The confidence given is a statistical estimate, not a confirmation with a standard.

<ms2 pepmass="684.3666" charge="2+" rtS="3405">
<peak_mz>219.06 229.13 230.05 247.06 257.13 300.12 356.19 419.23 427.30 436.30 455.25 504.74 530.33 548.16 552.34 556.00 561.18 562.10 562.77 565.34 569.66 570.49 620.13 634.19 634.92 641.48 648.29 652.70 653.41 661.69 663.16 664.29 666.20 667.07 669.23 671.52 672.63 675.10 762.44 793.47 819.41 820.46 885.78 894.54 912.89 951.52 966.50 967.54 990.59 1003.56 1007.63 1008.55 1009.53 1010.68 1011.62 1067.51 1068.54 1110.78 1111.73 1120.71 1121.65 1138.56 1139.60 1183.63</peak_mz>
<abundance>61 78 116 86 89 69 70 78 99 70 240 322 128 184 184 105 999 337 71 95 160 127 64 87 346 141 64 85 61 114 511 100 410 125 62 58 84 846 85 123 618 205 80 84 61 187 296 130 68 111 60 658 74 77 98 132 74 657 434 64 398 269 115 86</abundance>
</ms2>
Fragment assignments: 300.12 -> y2 +DR(+10) | 436.30 -> y3 +K(+8) | 565.34 -> y4 +E | 793.47 -> y6 +DI | 894.54 -> y7 +T | 951.52 -> y8 +G | 1008.55 -> y9 +G | 504.74 -> y9^2 | 1121.65 -> y10 +I | 561.18 -> y10^2 | 634.92 -> y11^2 +F | 247.06 -> b2 +VF | 1183.63 -> b11 | 419.23 -> y3-NH3 | 990.59 -> y9-H2O | 229.13 -> b2-H2O | 219.06 -> a2 | 675.10 -> precursor-H2O^2 | 1009.53 -> y9 13C
Leading candidate: VFIGGTDIEK(+8)DR(+10) (confident)
Modified residues: a heavy SILAC label on K10 and a heavy SILAC label on R12
Monoisotopic mass: 1366.7211 Da
Intensity explained: 39%
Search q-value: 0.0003
Source protein: DEAD-box ATP-dependent RNA helicase CshB (cshB, A0A0H3KGR0)
Protein's organism: Staphylococcus aureus
Residues whose order the peaks leave open: D7-I8

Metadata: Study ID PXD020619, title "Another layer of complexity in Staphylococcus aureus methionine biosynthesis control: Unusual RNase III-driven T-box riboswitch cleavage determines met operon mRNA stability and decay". The sample originates from Staphylococcus aureus subsp. aureus str. Newman. Protein digestion was performed with trypsin. Note that fragmentation was by CID. Fragments were measured at unit resolution, so match them within 0.5 m/z.